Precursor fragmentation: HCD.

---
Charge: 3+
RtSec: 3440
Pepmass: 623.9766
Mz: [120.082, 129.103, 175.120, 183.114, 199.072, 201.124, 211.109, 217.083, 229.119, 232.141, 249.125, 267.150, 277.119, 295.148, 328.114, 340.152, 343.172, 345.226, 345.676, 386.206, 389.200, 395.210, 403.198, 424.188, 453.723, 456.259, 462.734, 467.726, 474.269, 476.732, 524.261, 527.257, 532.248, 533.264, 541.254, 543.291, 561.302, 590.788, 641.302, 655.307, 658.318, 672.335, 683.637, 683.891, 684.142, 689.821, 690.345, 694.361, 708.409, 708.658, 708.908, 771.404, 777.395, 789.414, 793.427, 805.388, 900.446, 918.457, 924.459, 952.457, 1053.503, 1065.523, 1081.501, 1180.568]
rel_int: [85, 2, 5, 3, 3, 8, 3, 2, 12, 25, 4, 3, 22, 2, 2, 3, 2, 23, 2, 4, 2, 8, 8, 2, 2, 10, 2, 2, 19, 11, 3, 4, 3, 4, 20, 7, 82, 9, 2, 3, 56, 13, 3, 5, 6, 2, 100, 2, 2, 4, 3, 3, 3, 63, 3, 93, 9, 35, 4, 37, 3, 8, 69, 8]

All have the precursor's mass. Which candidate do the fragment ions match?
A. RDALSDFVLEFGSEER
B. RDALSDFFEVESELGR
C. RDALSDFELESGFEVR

Answer: B
Matched b and y ion counts: 9 for A, 25 for B and 12 for C.

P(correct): 99%
Assigned peaks:
- 120.08: Imm-F
- 175.12: y1
- 183.11: int(LS-H2O)
- 199.07: int(ES-H2O)
- 201.12: int(LS)
- 211.11: int(EV-H2O)
- 217.08: int(ES)
- 229.12: int(EV)
- 232.14: y2
- 249.13: int(FE-CO)
- 267.15: int(FF-CO)
- 277.12: int(FE)
- 295.15: int(FF)
- 343.17: b3
- 345.23: y3
- 345.68: y6^2
- 386.21: y7-H2O^2
- 395.21: y7^2
- 403.20: b7^2
- 424.19: int(FFE)
- 456.26: b4
- 467.73: b8-H2O^2
- 474.27: y4
- 476.73: b8^2
- 524.26: y9-H2O^2
- 532.25: b9-H2O^2
- 533.26: y9^2
- 541.25: b9^2
- 543.29: b5
- 561.30: y5
- 590.79: b10^2
- 655.31: b11^2
- 658.32: b6
- 672.34: y6-H2O
- 689.82: b12-H2O^2
- 690.35: y6
- 771.40: y7-H2O
- 777.40: a7
- 789.41: y7
- 805.39: b7
- 900.45: y8-H2O
- 918.46: y8
- 924.46: a8
- 952.46: b8
- 1053.50: a9
- 1065.52: y9
- 1081.50: b9
- 1180.57: b10